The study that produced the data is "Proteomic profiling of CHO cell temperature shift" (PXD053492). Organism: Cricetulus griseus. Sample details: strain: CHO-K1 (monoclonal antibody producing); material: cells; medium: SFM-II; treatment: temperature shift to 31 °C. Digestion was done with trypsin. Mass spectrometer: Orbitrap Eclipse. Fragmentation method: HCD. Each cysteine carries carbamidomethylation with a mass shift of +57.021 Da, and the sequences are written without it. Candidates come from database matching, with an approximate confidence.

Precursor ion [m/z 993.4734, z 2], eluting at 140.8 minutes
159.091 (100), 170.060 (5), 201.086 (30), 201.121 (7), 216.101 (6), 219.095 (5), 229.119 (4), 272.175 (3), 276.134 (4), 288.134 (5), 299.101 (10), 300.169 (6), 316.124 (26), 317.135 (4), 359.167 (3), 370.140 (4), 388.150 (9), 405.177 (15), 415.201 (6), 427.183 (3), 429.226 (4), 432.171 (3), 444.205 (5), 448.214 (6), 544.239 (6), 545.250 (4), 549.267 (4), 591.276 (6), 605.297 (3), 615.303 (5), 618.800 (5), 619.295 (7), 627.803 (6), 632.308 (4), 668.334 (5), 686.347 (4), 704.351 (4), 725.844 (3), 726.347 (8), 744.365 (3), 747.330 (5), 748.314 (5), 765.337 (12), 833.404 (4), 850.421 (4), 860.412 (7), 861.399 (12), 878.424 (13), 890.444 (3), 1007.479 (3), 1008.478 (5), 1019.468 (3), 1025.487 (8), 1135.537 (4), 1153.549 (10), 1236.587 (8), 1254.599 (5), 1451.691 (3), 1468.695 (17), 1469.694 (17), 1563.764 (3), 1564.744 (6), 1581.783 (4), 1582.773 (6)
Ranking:
1. YGINTTDIFQTVDLWEA [99%]
Formula: C91H132N20O30
Mass error: -4.8 ppm
Intensity explained: 70%
Bond coverage: 10 of 16
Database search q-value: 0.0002
Neutral mass: 1984.932 Da
Cleavage: one end was not made by the enzyme
Residues whose order the peaks leave open: Y1-N4, T6-D7, V12-D13, E16-A17
Ion assignments:
- 159.09: imm(W)
- 201.09: y_2-18
- 201.12: TV internal
- 219.10: y_2
- 229.12: DI internal
- 272.18: LW-28 internal
- 276.13: FQ internal
- 300.17: LW internal
- 405.18: y_3
- 415.20: DLW internal
- 432.17: NTTD internal
- 444.21: QTVD internal
- 448.21: b_4
- 544.24: DLWE internal
- 549.27: b_5
- 632.31: b_6-18
- 747.33: b_7-18
- 748.31: b_7-17
- 765.34: b_7
- 833.40: y_7
- 860.41: b_8-18
- 861.40: b_8-17
- 878.42: b_8
- 1007.48: b_9-18
- 1008.48: b_9-17
- 1025.49: b_9
- 1135.54: b_10-18
- 1153.55: b_10
- 1236.59: b_11-18
- 1254.60: b_11
- 1468.70: b_13
- 1469.69: b_13 M+1
- 1563.76: b_14-18
- 1564.74: b_14-17
- 1581.78: b_14
- 1582.77: b_14 M+1